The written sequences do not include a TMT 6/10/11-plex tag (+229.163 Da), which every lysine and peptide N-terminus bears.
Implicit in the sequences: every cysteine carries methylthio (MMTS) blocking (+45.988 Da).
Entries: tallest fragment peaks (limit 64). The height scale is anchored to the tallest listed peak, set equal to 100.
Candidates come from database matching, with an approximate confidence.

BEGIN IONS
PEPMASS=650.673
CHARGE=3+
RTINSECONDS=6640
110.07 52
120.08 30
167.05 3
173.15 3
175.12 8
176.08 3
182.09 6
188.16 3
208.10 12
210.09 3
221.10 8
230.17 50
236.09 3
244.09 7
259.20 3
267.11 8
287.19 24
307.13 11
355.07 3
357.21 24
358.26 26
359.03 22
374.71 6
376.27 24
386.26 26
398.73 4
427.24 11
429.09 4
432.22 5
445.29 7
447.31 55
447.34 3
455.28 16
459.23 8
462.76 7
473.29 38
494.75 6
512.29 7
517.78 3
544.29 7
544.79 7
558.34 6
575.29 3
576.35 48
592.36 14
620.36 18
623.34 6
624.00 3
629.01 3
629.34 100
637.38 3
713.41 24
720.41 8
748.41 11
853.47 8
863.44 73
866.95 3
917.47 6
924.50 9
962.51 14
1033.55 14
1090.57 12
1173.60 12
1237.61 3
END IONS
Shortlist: {"GVSFQDVAGM[Oxidation]HEAK": 0.99}
Mods: oxidation on M10; Elemental formula: C79[13C]8H138N20[15N]2O26S; Backbone bonds with an ion: 13 of 13; Residues the ladder does not order: none
Identified fragments: p-CH4SO^3 (629.34), b6 (863.44), y2 (447.31), immonium H (110.07), cleaved tag (230.17), y3 (576.35), b3 (473.29), immonium F (120.08), a2 (358.26), b2 (386.26), y1 (376.27), y4 (713.41), b1 (287.19), y4^2 (357.21), b4 (620.36), b3-H2O (455.28), b7 (962.51), a4 (592.36), b8 (1033.55), b9 (1090.57), b10-CH4SO (1173.60), y6-CH4SO^2 (427.24), b5 (748.41), y7-CH4SO (924.50), y6-CH4SO (853.47), a5 (720.41), internal HE (267.11), y6^2 (459.23), internal QD (244.09), y8^2 M+1 (544.79), y8^2 (544.29), y8-CH4SO^2 (512.29), y7-CH4SO^2 (462.76), a3 (445.29), y6 (917.47), y7^2 (494.75), y3-H2O (558.34), b10 (1237.61), a1 (259.20)

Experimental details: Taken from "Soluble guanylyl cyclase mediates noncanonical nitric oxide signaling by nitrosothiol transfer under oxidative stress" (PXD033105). Organisms in this study: Mus musculus and Rattus norvegicus. Digestion protease: trypsin. The instrument used was Q Exactive HF.